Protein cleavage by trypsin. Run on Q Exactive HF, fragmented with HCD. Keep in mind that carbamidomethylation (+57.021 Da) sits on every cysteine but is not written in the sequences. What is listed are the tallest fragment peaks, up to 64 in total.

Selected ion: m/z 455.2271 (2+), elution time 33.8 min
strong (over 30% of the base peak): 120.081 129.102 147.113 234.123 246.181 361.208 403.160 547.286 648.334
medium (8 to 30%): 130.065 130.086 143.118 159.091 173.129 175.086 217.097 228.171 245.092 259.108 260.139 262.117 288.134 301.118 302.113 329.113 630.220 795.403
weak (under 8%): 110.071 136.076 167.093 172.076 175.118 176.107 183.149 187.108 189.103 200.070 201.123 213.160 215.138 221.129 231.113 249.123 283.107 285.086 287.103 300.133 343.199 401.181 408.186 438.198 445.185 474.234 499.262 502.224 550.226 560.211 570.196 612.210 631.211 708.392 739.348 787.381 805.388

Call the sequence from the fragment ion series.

Precursor m/z = 455.2271, charge = 2+, neutral mass = 908.440 Da.

Take water plus a proton (19.018) as the start and read the y series from the C-terminus:
y1 147.113: +128.095 = K
y2 246.181: +99.068 = V
y3 361.208: +115.027 = D
y4 547.286: +186.078 = W
y5 648.334: +101.048 = T
y6 795.403: +147.069 = F
From the last y ion to the whole peptide (MH+): 114.04 = N

Spectrum assigned to NFTWDVK (calc. 908.439 Da).

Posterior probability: 99%
Peak assignments: 120.081 imm F | 129.102 y1-H2O | 130.086 y1-NH3 | 147.113 y1 | 159.091 imm W | 221.129 int FT-CO | 228.171 y2-H2O | 231.113 int FT-H2O | 234.123 a2 | 245.092 b2-NH3 | 246.181 y2 | 249.123 int FT | 260.139 int TW-CO | 262.117 b2 | 288.134 int TW | 302.113 int WD | 343.199 y3-H2O | 361.208 y3 | 401.181 int WDV | 403.160 int TWD | 547.286 y4 | 550.226 int FTWD | 648.334 y5 | 795.403 y6